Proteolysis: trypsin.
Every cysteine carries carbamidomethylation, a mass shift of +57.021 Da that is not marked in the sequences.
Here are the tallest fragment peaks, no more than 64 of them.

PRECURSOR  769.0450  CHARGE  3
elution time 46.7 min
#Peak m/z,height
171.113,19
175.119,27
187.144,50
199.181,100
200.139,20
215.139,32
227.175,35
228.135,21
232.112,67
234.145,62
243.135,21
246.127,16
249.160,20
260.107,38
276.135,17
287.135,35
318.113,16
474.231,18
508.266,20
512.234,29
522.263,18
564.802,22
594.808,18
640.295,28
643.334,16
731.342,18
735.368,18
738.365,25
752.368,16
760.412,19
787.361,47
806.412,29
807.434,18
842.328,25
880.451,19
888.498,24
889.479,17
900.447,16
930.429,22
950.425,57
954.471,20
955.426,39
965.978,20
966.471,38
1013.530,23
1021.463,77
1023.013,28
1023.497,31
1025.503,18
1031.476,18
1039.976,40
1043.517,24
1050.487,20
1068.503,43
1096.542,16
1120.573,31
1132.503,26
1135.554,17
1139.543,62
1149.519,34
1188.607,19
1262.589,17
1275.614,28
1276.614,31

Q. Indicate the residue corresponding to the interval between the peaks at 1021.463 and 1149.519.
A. The gap comes to 128.056. The residue that fits is glutamine (Q), residue mass 128.059.

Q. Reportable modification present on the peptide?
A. No reportable modification.

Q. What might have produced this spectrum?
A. IIGDHTDKYIQAYFQYDSK
ID confidence: very high

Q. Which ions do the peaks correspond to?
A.
mz,ion
234.145,y2
512.234,y4
640.295,y5
787.361,y6
950.425,y7
1021.463,y8
1149.519,y9
1039.976,y17(2+)
227.175,b2
880.451,b8
1043.517,b9
522.263,b9(2+)
1132.503,y9-17
1025.503,b9-18
199.181,a2
Probable second peptide in the scan: TANIALICYADGEK, 2+, precursor 769.88. Ions: b3 287.135, y8 955.426, y9 1068.503, y10 1139.543